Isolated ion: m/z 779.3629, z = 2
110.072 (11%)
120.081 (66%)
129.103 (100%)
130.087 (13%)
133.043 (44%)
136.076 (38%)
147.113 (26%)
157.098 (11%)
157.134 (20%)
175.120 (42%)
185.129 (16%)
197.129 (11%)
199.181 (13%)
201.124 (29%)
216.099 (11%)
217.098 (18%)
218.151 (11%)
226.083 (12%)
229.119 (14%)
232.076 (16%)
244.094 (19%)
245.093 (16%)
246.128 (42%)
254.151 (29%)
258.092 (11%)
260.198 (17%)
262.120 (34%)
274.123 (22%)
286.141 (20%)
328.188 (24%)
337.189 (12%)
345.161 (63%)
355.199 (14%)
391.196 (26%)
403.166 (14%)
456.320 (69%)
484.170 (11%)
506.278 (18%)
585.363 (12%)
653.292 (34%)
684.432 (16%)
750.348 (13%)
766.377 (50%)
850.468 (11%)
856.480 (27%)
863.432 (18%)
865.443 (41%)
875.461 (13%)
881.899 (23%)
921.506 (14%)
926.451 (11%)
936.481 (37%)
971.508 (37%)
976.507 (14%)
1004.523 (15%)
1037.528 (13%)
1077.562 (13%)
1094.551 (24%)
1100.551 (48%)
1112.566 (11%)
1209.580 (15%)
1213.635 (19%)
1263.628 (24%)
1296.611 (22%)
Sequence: FNSDGTAVIFDSER
Confidence: secure
Modified residues: none | Formula: C67H100N18O25 | Calculated mass: 1556.7107 Da | Error: +0.4 ppm | Cleavages seen: 10 of 13 | Measured neutral mass: 1556.711 Da | Order not fixed by the main ion series: F1-N2, F10-D11, S12-E13
Labelled peaks:
120.081 imm F
175.120 y1
245.093 b2-NH3
262.120 b2
391.196 y3
653.292 y5
766.377 y6
865.443 y7
936.481 y8
1037.528 y9
1094.551 y10
1209.580 y11
1296.611 y12

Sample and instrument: Conditions of this sample: organism: mouse cecal microbiota; treatment: 100% U-13C glucose labelling; medium: deoxygenated M9 medium with 0.3 g/L sodium thioglycolate; setting: anaerobic incubation. The protease used was trypsin. Fragment spectra were generated by HCD and measured on Orbitrap Fusion Lumos.